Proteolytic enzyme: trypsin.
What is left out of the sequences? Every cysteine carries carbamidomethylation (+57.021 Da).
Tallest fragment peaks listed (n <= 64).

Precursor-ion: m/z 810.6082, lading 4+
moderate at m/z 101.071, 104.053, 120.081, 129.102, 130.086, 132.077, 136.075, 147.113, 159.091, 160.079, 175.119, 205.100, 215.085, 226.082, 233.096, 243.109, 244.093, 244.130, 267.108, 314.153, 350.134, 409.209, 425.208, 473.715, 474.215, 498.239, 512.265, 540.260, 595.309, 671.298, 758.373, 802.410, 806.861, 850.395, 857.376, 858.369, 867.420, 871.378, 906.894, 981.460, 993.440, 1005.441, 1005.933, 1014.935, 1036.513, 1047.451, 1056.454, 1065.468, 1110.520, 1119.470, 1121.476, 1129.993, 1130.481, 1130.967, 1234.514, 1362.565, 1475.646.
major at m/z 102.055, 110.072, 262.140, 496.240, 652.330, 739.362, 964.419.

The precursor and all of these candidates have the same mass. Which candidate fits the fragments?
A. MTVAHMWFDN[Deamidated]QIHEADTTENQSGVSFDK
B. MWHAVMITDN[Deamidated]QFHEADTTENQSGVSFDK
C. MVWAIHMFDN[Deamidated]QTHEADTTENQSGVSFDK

Which one? A, MTVAHMWFDN[Deamidated]QIHEADTTENQSGVSFDK.

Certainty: highly likely
Alternatives: MTVAHMWFDNQ[Deamidated]IHEADTTENQSGVSFDK [less likely]
Identified fragments for the leading candidate: 101.071 -> Q immonium | 102.055 -> E immonium | 104.053 -> M immonium | 110.072 -> H immonium | 120.081 -> F immonium | 129.102 -> y1-18 | 130.086 -> y1-17 | 147.113 -> y1 | 159.091 -> W immonium | 205.100 -> a2 | 215.085 -> b2-18 | 233.096 -> b2 | 243.109 -> int NQ | 244.093 -> int N[Deamidated]Q | 244.130 -> y2-18 | 262.140 -> y2 | 267.108 -> int HE | 314.153 -> b3-18 | 350.134 -> int SFD | 409.209 -> y3 | 425.208 -> y8-18^2+ | 496.240 -> y4 | 512.265 -> a5 | 540.260 -> b5 | 595.309 -> y5 | 652.330 -> y6 | 671.298 -> b6 | 739.362 -> y7 | 806.861 -> b13^2+ | 850.395 -> y8-17 | 857.376 -> b7 | 867.420 -> y8 | 871.378 -> b14^2+ | 906.894 -> b15^2+ | 964.419 -> b16^2+ | 981.460 -> y9 | 993.440 -> b26^3+ | 1005.933 -> b17-18^2+ | 1014.935 -> b17^2+ | 1056.454 -> b18-18^2+ | 1065.468 -> b18^2+ | 1110.520 -> y10 | 1119.470 -> b9 | 1121.476 -> b19-17^2+ | 1234.514 -> b10 | 1362.565 -> b11 | 1475.646 -> b12